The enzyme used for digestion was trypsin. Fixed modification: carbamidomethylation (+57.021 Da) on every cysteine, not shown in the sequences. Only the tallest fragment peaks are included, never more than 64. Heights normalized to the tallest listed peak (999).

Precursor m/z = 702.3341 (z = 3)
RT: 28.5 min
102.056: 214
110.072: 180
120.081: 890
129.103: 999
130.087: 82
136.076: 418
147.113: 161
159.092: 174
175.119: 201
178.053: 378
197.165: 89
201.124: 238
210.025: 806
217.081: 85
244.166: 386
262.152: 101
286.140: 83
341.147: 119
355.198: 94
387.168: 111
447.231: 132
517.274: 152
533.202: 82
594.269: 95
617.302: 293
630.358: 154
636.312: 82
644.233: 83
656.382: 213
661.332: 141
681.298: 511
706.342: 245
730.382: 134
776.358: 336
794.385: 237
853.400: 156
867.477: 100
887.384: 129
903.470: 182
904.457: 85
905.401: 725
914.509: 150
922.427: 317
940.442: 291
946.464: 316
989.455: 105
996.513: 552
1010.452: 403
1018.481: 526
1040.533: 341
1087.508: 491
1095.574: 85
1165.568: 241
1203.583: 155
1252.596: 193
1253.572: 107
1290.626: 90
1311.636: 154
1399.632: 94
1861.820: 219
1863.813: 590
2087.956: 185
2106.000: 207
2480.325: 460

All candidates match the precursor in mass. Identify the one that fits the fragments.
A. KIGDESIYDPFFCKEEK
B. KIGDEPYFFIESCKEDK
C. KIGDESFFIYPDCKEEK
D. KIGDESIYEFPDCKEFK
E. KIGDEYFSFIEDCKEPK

The answer is E.

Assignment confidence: very strong
Fragment ions: 102.056 -> E immonium, 120.081 -> F immonium, 129.103 -> y1-H2O, 130.087 -> y1-NH3, 136.076 -> Y immonium, 147.113 -> y1, 244.166 -> y2, 286.140 -> internal IGD, 355.198 -> y3-H2O, 533.202 -> internal EDCK, 661.332 -> y5, 706.342 -> b6, 776.358 -> y6, 853.400 -> b7, 887.384 -> y7-H2O, 905.401 -> y7, 922.427 -> b8-H2O, 940.442 -> b8, 1018.481 -> y8, 1087.508 -> b9, 1165.568 -> y9, 1252.596 -> y10, 1311.636 -> b11-H2O, 1399.632 -> y11, 1861.820 -> b15, 1863.813 -> y15